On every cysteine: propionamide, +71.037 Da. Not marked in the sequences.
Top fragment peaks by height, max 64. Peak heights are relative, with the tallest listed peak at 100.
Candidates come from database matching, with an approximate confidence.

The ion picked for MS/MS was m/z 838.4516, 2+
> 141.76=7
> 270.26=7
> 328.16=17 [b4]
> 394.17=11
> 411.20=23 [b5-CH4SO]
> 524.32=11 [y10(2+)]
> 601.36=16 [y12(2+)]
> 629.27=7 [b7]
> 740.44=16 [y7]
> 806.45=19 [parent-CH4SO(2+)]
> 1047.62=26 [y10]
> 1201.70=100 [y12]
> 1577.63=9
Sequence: AGQAM[Oxidation]PGPPLGPILGQR (prob. 0.90)
Modified residues: oxidation on M5; Elemental formula: C73H122N22O21S; Calculated mass: 1674.8876 Da; Precursor mass error: +0.6 ppm; Share of listed intensity explained: 87%; Bonds covered: 4 of 16; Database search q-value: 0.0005; Source protein: Large ribosomal subunit protein uL11m (MRPL11, Q2YDI0); Location: 26-42; Residues the ladder does not order: A1-A4, P6-G7, P8-L10, G11-R17

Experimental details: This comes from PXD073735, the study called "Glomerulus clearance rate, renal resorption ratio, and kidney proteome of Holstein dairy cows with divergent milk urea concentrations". Organism of origin: Bos taurus. Experimental condition: strain: German Holstein; material: kidney cortex and medulla; medium: total mixed ration, 15% crude protein. enzyme=trypsin. Instrument for these spectra: Q Exactive HF.